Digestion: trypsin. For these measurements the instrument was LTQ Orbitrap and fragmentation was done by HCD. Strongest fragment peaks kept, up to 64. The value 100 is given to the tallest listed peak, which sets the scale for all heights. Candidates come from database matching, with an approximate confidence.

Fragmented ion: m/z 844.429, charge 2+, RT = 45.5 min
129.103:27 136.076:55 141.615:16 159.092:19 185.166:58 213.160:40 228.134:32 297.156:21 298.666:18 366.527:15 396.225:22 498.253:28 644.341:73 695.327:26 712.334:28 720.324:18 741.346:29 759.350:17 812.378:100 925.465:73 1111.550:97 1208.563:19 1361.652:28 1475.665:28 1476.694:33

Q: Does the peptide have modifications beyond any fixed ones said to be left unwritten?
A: Modifications to report: none.

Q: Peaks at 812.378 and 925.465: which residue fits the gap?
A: The distance between the peaks is 113.087, which fits the residue mass of leucine or isoleucine (L/I), 113.084.

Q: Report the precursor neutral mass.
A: That works out to 1686.843 Da: (m/z − 1.00728) × 2.

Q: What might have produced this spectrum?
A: VLNSYWIAQDSTYK
Probability: 90%

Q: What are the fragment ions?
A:
mz,ion
129.103,y1-H2O+
136.076,Imm-Y
159.092,Imm-W
185.166,a2+
213.160,b2+
228.134,int. LN
396.225,b4-H2O+
498.253,y4+
741.346,y6+
812.378,y7+
925.465,y8+
1111.550,y9+
1361.652,y11+
1475.665,y12+